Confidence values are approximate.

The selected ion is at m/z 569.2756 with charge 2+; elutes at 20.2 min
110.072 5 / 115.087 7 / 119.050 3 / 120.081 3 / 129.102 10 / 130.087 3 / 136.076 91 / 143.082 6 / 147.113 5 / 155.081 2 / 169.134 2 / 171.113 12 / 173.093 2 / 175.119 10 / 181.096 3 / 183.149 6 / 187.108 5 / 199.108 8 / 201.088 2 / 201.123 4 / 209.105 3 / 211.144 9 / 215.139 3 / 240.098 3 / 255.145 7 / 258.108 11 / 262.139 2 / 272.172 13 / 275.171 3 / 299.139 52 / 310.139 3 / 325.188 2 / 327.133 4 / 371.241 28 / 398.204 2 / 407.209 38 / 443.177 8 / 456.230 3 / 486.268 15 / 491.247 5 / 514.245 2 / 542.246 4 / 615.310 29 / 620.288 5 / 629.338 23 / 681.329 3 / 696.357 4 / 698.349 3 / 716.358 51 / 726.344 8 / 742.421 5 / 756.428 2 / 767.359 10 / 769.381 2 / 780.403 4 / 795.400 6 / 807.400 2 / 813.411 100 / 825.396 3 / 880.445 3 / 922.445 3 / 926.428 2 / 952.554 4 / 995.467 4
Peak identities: y1 +K = 147.113, y3 +GA = 275.171, y5 +SE = 491.247, y6 +E = 620.288, y7 +F = 767.359, y8 +L = 880.445, y9 +D = 995.467, b2 +AA = 143.082, b3 +D = 258.108, y1-H2O = 129.102, y1-NH3 = 130.087, y2-NH3 = 201.123, b3-H2O = 240.098, a2 = 115.087, Imm-F = 120.081
Candidates:
1. AADLFESEGAK (fairly high, 90%)
Molecular formula: C49H76N12O19; Monoisotopic mass: 1136.5350 Da; Mass error: +1.5 ppm; Organism: Homo sapiens; Residues the ladder does not order: S7-E8, G9-A10
Probably co-isolated: YYPTEDVPR (2+, m/z 570.27): y1 = 175.119, y2 = 272.172, b2 = 327.133, y3 = 371.241, y4 = 486.268, y5 = 615.310, y6 = 716.358, y7 = 813.411

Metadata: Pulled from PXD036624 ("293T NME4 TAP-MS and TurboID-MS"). The sample originates from Homo sapiens. Experimental condition: strain: HEK293T; material: cells; treatment: bait: NME4. Digested with trypsin. The peptide ions were fragmented by HCD; the mass spectrometer was Q Exactive HF.